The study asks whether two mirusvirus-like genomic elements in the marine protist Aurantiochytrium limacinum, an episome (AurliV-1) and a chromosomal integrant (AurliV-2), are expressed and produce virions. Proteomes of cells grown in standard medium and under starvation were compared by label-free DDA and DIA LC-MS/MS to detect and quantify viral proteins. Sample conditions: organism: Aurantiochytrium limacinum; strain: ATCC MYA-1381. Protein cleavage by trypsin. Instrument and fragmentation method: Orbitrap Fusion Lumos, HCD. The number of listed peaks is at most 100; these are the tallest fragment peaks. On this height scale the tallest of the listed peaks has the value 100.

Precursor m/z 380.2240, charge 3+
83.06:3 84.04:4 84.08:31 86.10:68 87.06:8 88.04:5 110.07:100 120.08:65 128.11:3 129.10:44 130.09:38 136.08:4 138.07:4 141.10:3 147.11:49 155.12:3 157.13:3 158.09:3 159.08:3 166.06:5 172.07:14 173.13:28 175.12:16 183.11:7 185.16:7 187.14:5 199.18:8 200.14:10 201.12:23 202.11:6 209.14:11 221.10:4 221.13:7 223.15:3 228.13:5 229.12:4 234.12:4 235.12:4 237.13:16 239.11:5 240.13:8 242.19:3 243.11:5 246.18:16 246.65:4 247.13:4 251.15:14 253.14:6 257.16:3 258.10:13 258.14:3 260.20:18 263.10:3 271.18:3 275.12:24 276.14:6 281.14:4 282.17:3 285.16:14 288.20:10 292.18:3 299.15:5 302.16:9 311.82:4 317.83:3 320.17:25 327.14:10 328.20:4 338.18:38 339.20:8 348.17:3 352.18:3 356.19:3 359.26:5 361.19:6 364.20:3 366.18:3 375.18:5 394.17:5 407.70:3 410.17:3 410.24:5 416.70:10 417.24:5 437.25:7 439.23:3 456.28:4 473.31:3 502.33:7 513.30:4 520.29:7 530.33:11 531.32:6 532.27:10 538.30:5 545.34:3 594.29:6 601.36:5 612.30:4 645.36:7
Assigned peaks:
ion	m/z
y1	147.11
y2	246.18
y3	359.26
y4	473.31
y5	530.33
y6	601.36
b2	201.12
b3	338.18
b4	437.25
b5	538.30
y1-H2O	129.10
y1-NH3	130.09
y4-NH3	456.28
y5-NH3	513.30
b2-H2O	183.11
b3-H2O	320.17
b5-H2O	520.29
a2	173.13
internal-GN	172.07
internal-NL-CO	200.14
internal-HV-CO	209.14
internal-IH-CO	223.15
internal-NL	228.13
internal-HV	237.13
internal-AGN	243.11
internal-IH	251.15
internal-GNL	285.16
internal-AGNL	356.19
Imm-K-NH3	84.08
Imm-L/I	86.10
Imm-N	87.06
Imm-H	110.07
Putative IDs:
1) SIHVTAGNLVK: confident, 99%
PTMs: none | Chemical formula: C50H87N15O15 | Precursor mass error: -0.4 ppm | Explained intensity: 59% | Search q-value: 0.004 | Neutral mass: 1137.650 Da